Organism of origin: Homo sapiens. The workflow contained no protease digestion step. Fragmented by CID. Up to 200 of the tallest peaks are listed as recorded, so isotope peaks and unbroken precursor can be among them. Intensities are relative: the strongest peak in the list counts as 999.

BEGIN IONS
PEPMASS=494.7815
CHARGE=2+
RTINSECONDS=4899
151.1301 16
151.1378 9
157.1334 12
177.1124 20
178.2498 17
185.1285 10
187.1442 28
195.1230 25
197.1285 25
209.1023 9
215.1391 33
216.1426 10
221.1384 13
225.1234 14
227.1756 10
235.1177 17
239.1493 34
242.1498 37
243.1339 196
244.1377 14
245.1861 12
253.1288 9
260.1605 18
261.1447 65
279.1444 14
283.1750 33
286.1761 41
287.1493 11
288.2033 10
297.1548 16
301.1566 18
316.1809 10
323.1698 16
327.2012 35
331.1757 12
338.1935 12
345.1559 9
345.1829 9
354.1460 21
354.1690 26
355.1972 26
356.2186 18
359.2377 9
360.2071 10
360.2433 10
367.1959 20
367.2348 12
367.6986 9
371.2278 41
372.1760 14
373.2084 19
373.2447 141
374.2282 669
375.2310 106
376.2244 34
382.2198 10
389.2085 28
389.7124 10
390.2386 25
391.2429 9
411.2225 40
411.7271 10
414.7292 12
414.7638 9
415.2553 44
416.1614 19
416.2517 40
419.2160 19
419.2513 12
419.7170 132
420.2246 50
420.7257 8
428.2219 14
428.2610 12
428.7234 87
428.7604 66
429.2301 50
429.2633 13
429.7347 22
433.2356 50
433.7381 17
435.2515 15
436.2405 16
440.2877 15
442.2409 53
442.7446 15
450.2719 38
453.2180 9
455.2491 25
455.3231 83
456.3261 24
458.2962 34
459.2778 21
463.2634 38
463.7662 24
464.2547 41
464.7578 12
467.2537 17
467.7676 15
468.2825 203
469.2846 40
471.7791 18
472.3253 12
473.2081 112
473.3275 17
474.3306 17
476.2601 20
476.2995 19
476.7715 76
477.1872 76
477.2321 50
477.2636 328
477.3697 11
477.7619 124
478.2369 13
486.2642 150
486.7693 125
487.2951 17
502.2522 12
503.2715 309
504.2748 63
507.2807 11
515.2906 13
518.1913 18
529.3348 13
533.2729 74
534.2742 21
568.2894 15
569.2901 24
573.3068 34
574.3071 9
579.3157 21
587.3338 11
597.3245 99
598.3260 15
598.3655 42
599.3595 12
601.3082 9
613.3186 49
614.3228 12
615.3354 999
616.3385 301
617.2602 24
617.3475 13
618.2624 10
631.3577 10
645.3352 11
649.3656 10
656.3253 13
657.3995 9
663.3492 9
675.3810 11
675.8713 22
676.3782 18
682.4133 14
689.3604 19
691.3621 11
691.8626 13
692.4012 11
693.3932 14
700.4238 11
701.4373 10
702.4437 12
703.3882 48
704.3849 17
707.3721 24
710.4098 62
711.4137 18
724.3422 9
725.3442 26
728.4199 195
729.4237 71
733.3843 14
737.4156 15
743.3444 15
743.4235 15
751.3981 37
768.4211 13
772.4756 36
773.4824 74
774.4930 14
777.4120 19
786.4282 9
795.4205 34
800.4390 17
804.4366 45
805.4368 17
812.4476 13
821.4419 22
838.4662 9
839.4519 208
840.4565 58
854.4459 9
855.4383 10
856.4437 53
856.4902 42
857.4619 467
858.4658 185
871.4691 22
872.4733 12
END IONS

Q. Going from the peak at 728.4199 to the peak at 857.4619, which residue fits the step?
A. The gap amounts to 129.0420; the matching residue is glutamate (E) at residue mass 129.0426.

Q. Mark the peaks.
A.
  615.3354 b6
  374.2282 y3
  857.4619 b8
  503.2715 y4
  616.3385 b6 iso1
  839.4519 b8-H2O
  468.2825 b5-H2O
  243.1339 y2-H2O
  728.4199 b7
  858.4658 b8 iso1
  486.2642 parent-NH3++
  486.7693 parent-NH3++ iso1
  375.2310 y3 iso1
  597.3245 b6-H2O
  729.4237 b7 iso1
  261.1447 y2
  504.2748 y4 iso1
  710.4098 b7-H2O
  840.4565 b8-H2O iso1
  703.3882 y6
  804.4366 y7
  415.2553 int(LTSL)
  286.1761 b3
  469.2846 b5-H2O iso1
  354.1690 int(ELE-H2O)
  355.1972 b4-H2O
  373.2084 b4
  711.4137 b7-H2O iso1
  356.2186 y3-H2O
  805.4368 y7 iso1
  598.3260 b6-H2O iso1
  244.1377 y2-H2O iso1
  372.1760 int(ELE)
  617.3475 b6 iso2
  157.1334 a2
  700.4238 a7
  185.1285 b2
  786.4282 y7-H2O

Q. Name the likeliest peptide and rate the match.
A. ALTSLELEL 0.99
Apparently also in the isolation window: TLMNLGGLAV/2 at m/z 494.78, with b2 215.1391, y5 416.2517, y6 529.3348, b5 573.3068, b8 800.4390, b9 871.4691